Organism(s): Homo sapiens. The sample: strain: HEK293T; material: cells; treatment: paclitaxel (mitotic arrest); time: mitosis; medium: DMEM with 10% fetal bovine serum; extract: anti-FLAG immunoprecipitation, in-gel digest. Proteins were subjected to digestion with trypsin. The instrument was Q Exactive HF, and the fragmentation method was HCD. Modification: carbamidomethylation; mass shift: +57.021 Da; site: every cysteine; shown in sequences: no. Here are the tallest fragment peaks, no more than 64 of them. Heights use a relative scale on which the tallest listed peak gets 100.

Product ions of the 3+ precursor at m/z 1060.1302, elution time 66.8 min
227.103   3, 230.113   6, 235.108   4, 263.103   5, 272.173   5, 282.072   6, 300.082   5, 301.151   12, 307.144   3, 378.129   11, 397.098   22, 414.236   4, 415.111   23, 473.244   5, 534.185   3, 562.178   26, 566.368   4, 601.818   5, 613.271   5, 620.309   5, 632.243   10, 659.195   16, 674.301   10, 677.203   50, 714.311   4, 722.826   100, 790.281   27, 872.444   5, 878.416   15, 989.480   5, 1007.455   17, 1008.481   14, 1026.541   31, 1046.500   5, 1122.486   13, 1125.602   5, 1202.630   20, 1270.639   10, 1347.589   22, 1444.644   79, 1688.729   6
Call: DN[Ammonia-loss]SDFDLLTVSETANEPPQDEGNSFNSPR (40%)
Precursor neutral mass: 3177.369 Da
Annotated peaks:
* 272.173 = y2+
* 473.244 = y4+
* 620.309 = y5+
* 878.416 = y8+
* 1007.455 = y9+
* 1122.486 = y10+
* 1347.589 = y12+
* 674.301 = y12++
* 1444.644 = y13+
* 722.826 = y13++
* 300.082 = b3+
* 415.111 = b4+
* 562.178 = b5+
* 677.203 = b6+
* 790.281 = b7+
* 714.311 = y13-NH3++
* 282.072 = b3-H2O+
* 397.098 = b4-H2O+
* 659.195 = b6-H2O+
* 534.185 = a5+
* 227.103 = int(EP)
* 235.108 = int(SF)
* 263.103 = int(DF)
* 378.129 = int(DFD)